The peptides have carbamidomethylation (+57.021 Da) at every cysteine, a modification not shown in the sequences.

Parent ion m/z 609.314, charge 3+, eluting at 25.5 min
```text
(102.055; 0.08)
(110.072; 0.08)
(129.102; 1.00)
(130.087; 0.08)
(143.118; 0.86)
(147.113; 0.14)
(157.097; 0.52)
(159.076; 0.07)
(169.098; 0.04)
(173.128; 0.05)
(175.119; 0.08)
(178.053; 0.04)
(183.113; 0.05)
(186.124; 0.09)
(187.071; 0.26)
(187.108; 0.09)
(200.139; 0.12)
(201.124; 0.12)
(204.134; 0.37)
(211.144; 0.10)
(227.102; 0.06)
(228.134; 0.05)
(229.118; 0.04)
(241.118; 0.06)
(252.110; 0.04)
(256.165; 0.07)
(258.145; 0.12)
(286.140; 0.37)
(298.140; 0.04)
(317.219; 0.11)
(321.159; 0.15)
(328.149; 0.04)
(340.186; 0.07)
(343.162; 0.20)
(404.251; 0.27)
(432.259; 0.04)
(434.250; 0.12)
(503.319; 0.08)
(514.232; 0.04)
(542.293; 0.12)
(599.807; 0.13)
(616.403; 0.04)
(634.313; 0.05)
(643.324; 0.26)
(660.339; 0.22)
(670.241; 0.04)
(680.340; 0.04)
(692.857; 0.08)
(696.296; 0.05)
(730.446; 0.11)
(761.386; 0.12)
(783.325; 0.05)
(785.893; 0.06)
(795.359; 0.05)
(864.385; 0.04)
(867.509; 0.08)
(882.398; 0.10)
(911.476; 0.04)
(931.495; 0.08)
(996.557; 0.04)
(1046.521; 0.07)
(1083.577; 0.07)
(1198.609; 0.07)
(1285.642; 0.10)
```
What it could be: {"GVVGEVSN[Deamidated]SEHNLVSLGK": "near certain, 99%"}
Elemental formula: C77H128N22O29
Share of listed intensity explained: 66%
Bonds covered: 15 of 17
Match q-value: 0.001
Protein: Large ribosomal subunit protein uL2 (rplB, A0A291INL5)
Neutral mass: 1824.920 Da
Assigned peaks: {"102.055": "immonium E", "110.072": "immonium H", "129.102": "a2", "130.087": "y1-NH3", "147.113": "y1", "157.097": "b2", "159.076": "internal-GE-CO", "173.128": "internal-SL-CO", "183.113": "internal-SL-H2O", "186.124": "y2-H2O", "187.071": "internal-GE", "187.108": "y2-NH3", "200.139": "internal-NL-CO", "201.124": "internal-SL", "204.134": "y2", "228.134": "internal-NL", "229.118": "internal-EV", "252.110": "internal-HN", "256.165": "b3", "258.145": "internal-SLG", "286.140": "internal-VGE", "317.219": "y3", "404.251": "y4", "503.319": "y5", "542.293": "y10 2+", "599.807": "y11 2+", "616.403": "y6", "634.313": "y12-H2O 2+", "643.324": "y12 2+", "692.857": "y13 2+", "730.446": "y7", "785.893": "y15 2+", "867.509": "y8", "996.557": "y9", "1083.577": "y10", "1198.609": "y11", "1285.642": "y12"}

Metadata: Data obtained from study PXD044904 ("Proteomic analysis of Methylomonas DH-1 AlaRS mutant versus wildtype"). The sample under study is from Methylomonas sp. The study asks why a single-point mutation (L219M) in alanyl-tRNA synthetase raises lactate tolerance in the methanotroph Methylomonas sp. DH-1. Whole-cell proteomes of strains carrying wild-type AlaRS or AlaRS L219M were compared under normal growth and lactate stress. Recorded for this sample: strain: DH-1; material: cells; medium: nitrate mineral salts medium with 20% methane. Proteolysis was carried out with trypsin. Instrument and fragmentation method: Q Exactive Plus, HCD.